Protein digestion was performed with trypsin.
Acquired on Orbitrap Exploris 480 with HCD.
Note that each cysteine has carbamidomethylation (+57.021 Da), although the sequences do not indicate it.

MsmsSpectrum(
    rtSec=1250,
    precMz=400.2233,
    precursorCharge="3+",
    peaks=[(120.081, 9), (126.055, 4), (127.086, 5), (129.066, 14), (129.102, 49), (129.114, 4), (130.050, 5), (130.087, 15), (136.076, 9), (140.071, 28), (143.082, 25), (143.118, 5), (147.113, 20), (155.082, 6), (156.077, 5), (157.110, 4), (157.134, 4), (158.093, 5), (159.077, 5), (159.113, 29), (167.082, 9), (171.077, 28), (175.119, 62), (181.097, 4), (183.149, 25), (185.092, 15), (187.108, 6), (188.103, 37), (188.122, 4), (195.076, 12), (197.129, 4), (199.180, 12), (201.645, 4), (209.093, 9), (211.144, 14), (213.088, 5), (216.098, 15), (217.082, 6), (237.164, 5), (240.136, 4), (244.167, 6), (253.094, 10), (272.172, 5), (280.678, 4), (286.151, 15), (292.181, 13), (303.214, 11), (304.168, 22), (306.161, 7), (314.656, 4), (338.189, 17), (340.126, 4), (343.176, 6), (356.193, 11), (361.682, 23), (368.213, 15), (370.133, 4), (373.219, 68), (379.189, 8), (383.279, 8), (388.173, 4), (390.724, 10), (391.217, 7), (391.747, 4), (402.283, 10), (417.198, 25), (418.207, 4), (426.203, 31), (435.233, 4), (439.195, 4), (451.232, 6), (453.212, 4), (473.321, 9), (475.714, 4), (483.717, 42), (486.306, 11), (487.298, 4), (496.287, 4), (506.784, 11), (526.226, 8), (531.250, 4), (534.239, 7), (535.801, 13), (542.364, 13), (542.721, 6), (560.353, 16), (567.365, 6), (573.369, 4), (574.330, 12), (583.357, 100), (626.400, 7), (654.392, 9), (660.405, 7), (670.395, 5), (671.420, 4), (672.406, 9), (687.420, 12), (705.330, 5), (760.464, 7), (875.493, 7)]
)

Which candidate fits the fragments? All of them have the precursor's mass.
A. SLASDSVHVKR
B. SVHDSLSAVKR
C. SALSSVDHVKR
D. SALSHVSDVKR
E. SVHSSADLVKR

Answer: B (SVHDSLSAVKR).

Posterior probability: 0.99
Peak identities: y1 (175.119), a2 (159.113), y9³⁺ (338.189), y5 (560.353), y2 (303.214), y9²⁺ (506.784), y3 (402.283), y4 (473.321), b5 (526.226), y7 (760.464), y8 (875.493), b3-H2O (306.161), b2 (187.108), y1-NH3 (158.093), y4²⁺ (237.164), y1-H2O (157.110), b4 (439.195), imm(R) (129.114), y3²⁺ (201.645), y5²⁺ (280.678)